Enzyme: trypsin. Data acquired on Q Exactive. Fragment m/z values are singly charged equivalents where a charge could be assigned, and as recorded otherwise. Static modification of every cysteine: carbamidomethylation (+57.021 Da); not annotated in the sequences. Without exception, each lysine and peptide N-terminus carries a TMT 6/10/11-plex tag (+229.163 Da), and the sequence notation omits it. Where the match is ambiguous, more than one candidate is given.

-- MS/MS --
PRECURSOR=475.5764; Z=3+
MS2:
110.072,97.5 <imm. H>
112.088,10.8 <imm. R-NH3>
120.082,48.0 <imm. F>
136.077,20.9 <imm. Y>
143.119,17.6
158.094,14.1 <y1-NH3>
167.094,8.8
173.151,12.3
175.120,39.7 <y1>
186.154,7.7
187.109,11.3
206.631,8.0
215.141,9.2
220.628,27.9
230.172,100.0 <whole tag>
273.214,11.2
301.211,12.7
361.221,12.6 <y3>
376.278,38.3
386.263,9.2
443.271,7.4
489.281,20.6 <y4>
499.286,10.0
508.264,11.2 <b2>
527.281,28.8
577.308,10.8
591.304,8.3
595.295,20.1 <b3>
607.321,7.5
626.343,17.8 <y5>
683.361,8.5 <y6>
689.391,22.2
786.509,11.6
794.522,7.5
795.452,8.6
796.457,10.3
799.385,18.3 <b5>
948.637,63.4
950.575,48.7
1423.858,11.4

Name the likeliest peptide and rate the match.
1. DYSFGHQVSR - 0.99

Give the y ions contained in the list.
y1, y3, y4, y5 and y6.

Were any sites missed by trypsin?
Zero missed sites.

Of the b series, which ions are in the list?
b2, b3 and b5.

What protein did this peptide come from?
ABC-type transporter, periplasmic component: HAAT family (H16_A1043, Q0KCT6), residues 184 to 193.